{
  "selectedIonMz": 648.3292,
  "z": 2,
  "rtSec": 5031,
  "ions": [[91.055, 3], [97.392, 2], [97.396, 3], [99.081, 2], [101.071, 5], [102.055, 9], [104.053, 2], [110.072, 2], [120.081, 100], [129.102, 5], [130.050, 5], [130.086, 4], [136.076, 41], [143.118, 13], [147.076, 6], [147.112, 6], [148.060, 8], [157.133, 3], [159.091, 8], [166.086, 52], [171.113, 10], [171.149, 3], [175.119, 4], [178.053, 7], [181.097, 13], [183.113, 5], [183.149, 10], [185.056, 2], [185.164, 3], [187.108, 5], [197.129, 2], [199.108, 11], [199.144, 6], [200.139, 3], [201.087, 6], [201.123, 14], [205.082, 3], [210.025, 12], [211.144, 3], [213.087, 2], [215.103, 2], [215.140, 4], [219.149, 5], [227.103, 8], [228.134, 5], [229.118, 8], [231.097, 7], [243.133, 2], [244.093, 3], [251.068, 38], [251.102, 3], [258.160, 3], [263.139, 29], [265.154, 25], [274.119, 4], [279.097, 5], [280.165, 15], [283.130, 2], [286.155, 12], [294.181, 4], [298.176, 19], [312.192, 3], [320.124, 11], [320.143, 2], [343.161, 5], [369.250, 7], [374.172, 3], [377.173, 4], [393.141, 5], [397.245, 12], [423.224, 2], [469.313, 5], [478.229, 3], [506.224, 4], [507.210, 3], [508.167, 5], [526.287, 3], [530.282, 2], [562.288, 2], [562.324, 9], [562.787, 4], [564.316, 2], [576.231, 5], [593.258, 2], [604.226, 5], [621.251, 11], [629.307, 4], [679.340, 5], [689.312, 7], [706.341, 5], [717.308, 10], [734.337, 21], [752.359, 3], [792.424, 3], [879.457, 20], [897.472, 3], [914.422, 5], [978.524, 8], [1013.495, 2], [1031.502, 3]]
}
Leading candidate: LDYDNIPTVVF
Probability: 0.99
Alternative assignments: n/a
PTMs: none | Elemental formula: C61H90N12O19 | Protein: Glutathione reductase (PLOB_00003251, A0ABN8QAX1) | Protein's organism: Porites lobata | Stretches of unproven order: L1-D2, Y3-D4, P7-V9
Peak assignments: 120.081 imm. F | 136.076 imm. Y | 166.086 y1 | 201.123 a2 | 229.118 b2 | 265.154 y2 | 280.165 int PTV-H2O | 294.181 int IPT-H2O | 298.176 int PTV | 312.192 int IPT | 343.161 int DNI | 374.172 b3-H2O | 393.141 int YDN | 397.245 int PTVV | 506.224 int YDNI | 507.210 b4 | 508.167 int DYDN | 562.324 y5 | 593.258 a5 | 604.226 b5-NH3 | 621.251 b5 | 706.341 a6 | 717.308 b6-NH3 | 734.337 b6 | 914.422 b8-H2O | 1013.495 b9-H2O | 1031.502 b9

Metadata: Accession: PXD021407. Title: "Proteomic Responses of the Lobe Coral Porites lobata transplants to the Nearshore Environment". The sample analysed here came from Porites lobata. Coral host S9 fraction in 6 M urea, centrifuged to remove zooxanthellae; reduced, alkylated, trypsin-digested; nanoLC C18 (5-35% acetonitrile, 90 min) on Q Exactive, top-20 DDA, triplicate injections, QC every 5th injection. The digest was prepared with trypsin. The fragmentation method was HCD, and the measurements were made on Q Exactive.